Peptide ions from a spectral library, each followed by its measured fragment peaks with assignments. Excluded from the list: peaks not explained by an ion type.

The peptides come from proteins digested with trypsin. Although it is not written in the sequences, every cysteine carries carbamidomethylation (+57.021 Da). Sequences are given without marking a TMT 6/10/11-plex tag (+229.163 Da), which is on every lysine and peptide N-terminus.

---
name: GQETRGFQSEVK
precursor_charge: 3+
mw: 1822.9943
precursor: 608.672
msms:
  120.081: 61  # Imm-F
  217.082: 8  # int. SE
  230.170: 100  # cleaved tag
  287.191: 14  # b1
  376.275: 79  # y1
  387.254: 10  # a2
  401.222: 12  # b5^2
  415.250: 21  # b2
  421.222: 15  # b6-NH3^2
  475.344: 57  # y2
  516.298: 24  # a3
  544.292: 64  # b3
  567.298: 8  # b8^2
  586.376: 7  # y3-H2O
  602.668: 8  # parent-H2O^3
  603.000: 12  # parent-NH3^3
  604.387: 22  # y3
  610.812: 7  # b9^2
  640.861: 50  # y9^2
  645.340: 15  # b4
  675.335: 38  # b10^2
  691.418: 51  # y4
  724.868: 9  # b11^2
  784.413: 17  # b5-NH3
  802.448: 18  # y5-NH3
  819.482: 11  # y5
  841.435: 41  # b6-NH3
  988.507: 16  # b7-NH3
  1023.568: 12  # y7
Posterior probability: 0.99